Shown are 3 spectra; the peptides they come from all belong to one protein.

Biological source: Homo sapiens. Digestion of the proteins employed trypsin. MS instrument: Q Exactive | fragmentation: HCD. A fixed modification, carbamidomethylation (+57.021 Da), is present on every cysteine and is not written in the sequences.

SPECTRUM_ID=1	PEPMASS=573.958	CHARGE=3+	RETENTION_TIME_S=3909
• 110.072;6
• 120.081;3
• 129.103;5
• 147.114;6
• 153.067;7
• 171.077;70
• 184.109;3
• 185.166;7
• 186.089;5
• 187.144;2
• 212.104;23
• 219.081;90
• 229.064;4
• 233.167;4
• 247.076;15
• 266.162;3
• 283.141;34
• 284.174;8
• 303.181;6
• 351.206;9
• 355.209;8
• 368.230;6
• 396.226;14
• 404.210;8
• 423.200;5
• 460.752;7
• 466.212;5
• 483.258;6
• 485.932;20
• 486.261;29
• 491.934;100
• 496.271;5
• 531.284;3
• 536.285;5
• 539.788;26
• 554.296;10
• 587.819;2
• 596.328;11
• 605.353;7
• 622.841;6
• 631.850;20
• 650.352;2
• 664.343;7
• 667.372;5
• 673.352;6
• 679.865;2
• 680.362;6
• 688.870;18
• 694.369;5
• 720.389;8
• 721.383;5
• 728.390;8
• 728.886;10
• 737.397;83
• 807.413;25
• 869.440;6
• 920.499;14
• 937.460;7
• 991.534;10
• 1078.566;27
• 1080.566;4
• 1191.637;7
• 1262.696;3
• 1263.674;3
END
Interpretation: DMPNALSALSDLHAHK
Confidence: near certain
Interpreted peaks: 147.114 y1+; 284.174 y2+; 355.209 y3+; 605.353 y5+; 303.181 y5++; 720.389 y6+; 807.413 y7+; 404.210 y7++; 920.499 y8+; 460.752 y8++; 991.534 y9+; 496.271 y9++; 1078.566 y10+; 539.788 y10++; 596.328 y11++; 1262.696 y12+; 631.850 y12++; 688.870 y13++; 737.397 y14++; 491.934 y14+++; 247.076 b2+; 129.103 y1-H2O+; 266.162 y2-H2O+; 587.819 y11-NH3++; 622.841 y12-H2O++; 679.865 y13-H2O++; 680.362 y13-NH3++; 728.390 y14-H2O++; 728.886 y14-NH3++; 229.064 b2-H2O+; 219.081 a2+; 184.109 internal PN-CO; 186.089 internal NA; 212.104 internal PN; 283.141 internal PNA; 396.226 internal PNAL; 483.258 internal PNALS; 554.296 internal PNALSA; 110.072 imm(H)

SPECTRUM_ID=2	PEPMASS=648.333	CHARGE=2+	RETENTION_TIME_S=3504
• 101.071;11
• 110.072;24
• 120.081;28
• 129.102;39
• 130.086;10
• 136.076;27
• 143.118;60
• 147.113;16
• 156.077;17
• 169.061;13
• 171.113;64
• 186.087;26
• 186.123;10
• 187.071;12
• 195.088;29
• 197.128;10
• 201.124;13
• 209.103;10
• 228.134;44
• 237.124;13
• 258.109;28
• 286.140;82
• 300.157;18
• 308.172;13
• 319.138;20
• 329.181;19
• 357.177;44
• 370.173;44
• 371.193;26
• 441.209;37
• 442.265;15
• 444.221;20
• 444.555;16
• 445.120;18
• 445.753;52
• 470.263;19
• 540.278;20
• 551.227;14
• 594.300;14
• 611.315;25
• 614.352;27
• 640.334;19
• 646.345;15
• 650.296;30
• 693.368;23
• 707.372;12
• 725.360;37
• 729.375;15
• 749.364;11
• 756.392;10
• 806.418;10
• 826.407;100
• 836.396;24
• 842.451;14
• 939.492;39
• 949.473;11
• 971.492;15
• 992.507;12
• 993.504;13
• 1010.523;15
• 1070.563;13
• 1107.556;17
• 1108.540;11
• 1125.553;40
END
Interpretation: VADALTNAVAHVD
Confidence: near certain
Interpreted peaks: 370.173 y3+; 441.209 y4+; 540.278 y5+; 611.315 y6+; 725.360 y7+; 826.407 y8+; 939.492 y9+; 1010.523 y10+; 1125.553 y11+; 171.113 b2+; 286.140 b3+; 357.177 b4+; 470.263 b5+; 756.392 b8+; 992.507 y10-H2O+; 993.504 y10-NH3+; 143.118 a2+; 329.181 a4+; 442.265 a5+; 186.087 internal NA; 187.071 internal AD; 209.103 internal AH; 258.109 internal ADA; 300.157 internal DAL; 308.172 internal VAH; 371.193 internal ADAL; 110.072 imm(H)

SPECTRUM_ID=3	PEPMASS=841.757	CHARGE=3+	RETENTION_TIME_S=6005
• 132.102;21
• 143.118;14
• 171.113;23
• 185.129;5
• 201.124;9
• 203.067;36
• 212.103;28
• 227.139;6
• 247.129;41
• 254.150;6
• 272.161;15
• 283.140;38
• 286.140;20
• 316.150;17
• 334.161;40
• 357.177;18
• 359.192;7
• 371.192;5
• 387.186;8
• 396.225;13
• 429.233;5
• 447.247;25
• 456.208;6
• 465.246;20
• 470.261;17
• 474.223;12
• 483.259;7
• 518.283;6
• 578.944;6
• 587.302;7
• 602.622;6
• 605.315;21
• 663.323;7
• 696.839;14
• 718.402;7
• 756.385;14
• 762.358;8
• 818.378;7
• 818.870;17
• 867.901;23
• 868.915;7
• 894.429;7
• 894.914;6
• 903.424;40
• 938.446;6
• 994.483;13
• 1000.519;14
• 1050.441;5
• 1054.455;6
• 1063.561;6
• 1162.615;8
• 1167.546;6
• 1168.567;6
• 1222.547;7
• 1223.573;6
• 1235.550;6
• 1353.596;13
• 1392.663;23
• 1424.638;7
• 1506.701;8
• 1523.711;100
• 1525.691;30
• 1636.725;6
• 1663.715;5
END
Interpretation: VADALTNAVAHVDDMPNALSALSDL
Confidence: near certain
Interpreted peaks: 132.102 y1+; 247.129 y2+; 334.161 y3+; 447.247 y4+; 518.283 y5+; 605.315 y6+; 718.402 y7+; 1000.519 y10+; 171.113 b2+; 286.140 b3+; 357.177 b4+; 470.261 b5+; 756.385 b8+; 1063.561 b11+; 1162.615 b12+; 1392.663 b14+; 696.839 b14++; 1523.711 b15+; 762.358 b15++; 867.901 b17++; 903.424 b18++; 316.150 y3-H2O+; 429.233 y4-H2O+; 587.302 y6-H2O+; 1168.567 y23-NH3++; 1506.701 b15-NH3+; 894.429 b18-H2O++; 894.914 b18-NH3++; 994.483 b20-H2O++; 143.118 a2+; 185.129 internal AL; 201.124 internal LS; 203.067 internal SD; 212.103 internal PN; 254.150 internal ALS-H2O; 272.161 internal ALS; 283.140 internal PNA; 359.192 internal SALS; 371.192 internal ADAL; 387.186 internal ALSD; 396.225 internal PNAL; 483.259 internal PNALS

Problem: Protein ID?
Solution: Hemoglobin subunit alpha (HBA1, P69905).

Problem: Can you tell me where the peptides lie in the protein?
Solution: VADALTNAVAHVD (63-75), VADALTNAVAHVDDMPNALSALSDL (63-87), DMPNALSALSDLHAHK (76-91).

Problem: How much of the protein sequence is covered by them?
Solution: Sequence coverage is 20% (29 of 142 residues).